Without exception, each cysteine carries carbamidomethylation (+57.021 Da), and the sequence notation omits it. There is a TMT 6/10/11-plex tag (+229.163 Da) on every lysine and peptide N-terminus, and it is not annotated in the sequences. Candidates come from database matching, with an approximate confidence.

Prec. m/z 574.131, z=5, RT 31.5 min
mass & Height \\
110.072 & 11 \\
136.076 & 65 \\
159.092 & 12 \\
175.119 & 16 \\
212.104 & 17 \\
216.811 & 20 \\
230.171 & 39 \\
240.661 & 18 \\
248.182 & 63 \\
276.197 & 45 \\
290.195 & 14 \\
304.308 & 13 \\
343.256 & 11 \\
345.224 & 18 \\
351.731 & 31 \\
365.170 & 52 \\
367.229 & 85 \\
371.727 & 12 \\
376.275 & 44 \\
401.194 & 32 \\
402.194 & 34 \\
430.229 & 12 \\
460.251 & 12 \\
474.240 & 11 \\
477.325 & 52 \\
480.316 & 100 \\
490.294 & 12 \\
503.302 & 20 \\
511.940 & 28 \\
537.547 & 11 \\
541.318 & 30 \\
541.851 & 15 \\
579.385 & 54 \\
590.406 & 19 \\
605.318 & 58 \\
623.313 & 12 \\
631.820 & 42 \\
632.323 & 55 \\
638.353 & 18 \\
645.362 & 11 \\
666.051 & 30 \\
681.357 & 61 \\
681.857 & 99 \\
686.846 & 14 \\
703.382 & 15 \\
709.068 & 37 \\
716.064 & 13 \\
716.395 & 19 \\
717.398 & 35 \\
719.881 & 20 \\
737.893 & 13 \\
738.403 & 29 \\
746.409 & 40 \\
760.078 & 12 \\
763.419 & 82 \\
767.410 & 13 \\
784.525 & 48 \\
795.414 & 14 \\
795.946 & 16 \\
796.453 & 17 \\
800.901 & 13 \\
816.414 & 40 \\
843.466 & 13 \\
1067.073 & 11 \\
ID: HLVYESDKNKDEMLTK (high)
Calculated mass: 2865.6082 Da; Share of listed intensity explained: 36%
Annotated peaks: 376.275 is y1 +K, 477.325 is y2 +T, 590.406 is y3 +L, 666.051 is y11+++, 709.068 is y12+++ +E, 763.419 is y13+++ +Y, 367.229 is b1 +H, 480.316 is b2 +L, 240.661 is b2++, 579.385 is b3 +V, 290.195 is b3++, 371.727 is b4++ +Y, 716.064 is b12+++, 110.072 is immonium H, 136.076 is immonium Y, 230.171 is cleaved tag, 716.395 is b12+++ isotope

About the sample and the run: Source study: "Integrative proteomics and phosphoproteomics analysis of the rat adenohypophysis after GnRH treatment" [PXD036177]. Biological source: Rattus norvegicus. Recorded for this sample: material: adenohypophysis; multiplexed conditions: negative control and GnRH (gonadorelin) treated. Proteins were digested with trypsin. Instrument: Q Exactive HF; fragmentation: HCD.